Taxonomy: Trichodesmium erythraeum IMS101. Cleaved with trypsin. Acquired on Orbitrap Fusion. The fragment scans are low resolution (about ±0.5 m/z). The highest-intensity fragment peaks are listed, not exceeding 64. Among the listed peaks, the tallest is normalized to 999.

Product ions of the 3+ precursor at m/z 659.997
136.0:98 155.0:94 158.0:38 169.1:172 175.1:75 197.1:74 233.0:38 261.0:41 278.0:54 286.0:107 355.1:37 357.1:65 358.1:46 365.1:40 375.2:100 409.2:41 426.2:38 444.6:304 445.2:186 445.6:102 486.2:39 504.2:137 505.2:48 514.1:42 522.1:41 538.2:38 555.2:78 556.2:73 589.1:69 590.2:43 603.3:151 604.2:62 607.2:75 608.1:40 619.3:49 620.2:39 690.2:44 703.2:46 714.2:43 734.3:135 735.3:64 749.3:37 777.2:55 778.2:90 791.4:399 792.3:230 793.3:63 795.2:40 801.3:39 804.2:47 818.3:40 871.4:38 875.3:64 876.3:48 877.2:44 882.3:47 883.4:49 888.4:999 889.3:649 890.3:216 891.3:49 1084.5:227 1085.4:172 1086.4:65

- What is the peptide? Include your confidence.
  EMYNSLGVPVPGMVESIR - firm, 99%

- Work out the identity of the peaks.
  immonium Y 136.0; y1-NH3 158.0; y1 175.1; a2 233.0; b2 261.0; y3-H2O 357.1; y3 375.2; y8++ 444.6; y4-H2O 486.2; y4 504.2; y4 M+1 505.2; b4 538.2; y5 603.3; y5 M+1 604.2; b5-H2O 607.2; y6 734.3; y6 M+1 735.3; b7-H2O 777.2; b7-NH3 or y15++ 778.2; y7 791.4; y7 M+1 792.3; b7 795.2; y8-NH3 871.4; y8 888.4; y8 M+1 889.3; y10 1084.5; y10 M+1 1085.4

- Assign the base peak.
  The signal at m/z 888.4 is annotated y8: the last 8 residues (PGMVESIR), charge 1+.

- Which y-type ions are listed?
  y1, y3, y4, y5, y6, y7, y8 and y10.

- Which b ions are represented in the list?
  b2, b4 and b7.

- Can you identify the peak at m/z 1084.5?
  mz=1084.5; ion=y10; description=the last 10 residues (PVPGMVESIR), charge 1+